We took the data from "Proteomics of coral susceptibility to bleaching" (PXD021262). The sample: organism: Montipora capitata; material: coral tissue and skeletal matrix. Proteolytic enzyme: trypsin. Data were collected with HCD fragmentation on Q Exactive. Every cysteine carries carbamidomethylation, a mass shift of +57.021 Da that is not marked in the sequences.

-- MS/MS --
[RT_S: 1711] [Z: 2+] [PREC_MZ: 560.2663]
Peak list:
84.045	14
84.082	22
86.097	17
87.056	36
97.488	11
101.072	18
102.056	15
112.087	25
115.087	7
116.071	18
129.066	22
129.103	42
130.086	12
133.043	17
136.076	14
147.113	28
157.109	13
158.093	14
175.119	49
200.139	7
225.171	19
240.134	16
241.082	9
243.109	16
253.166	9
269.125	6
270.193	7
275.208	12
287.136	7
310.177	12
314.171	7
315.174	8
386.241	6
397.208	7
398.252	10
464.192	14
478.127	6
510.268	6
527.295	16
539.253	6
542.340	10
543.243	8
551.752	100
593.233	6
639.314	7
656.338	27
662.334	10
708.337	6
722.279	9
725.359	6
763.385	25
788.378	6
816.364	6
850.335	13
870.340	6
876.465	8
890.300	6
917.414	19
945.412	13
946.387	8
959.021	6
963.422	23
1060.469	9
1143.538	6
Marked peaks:
175.119	y(1) +R
464.192	y(3) +CE
593.233	y(4) +E
722.279	y(5) +E
850.335	y(6) +Q
963.422	y(7) +L
270.193	b(2) +RL
398.252	b(3) +Q
527.295	b(4) +E
656.338	b(5) +E
816.364	b(6) +C
945.412	b(7) +E
157.109	y(1)-H2O
158.093	y(1)-NH3
287.136	y(2)-NH3
946.387	y(7)-NH3
253.166	b(2)-NH3
510.268	b(4)-NH3
639.314	b(5)-NH3
788.378	a(6)
917.414	a(7)
551.752	precursor-NH3++
84.045	E-H2O immonium
86.097	L/I immonium
101.072	Q immonium
102.056	E immonium
112.087	R-NH3 immonium
133.043	C(cam) immonium
Rank 1: RLQEECER [near certain]
Modifications: only the fixed ones | Bonds covered: 7 of 7 | Measured neutral mass: 1118.518 Da | Order not shown by the fragments: none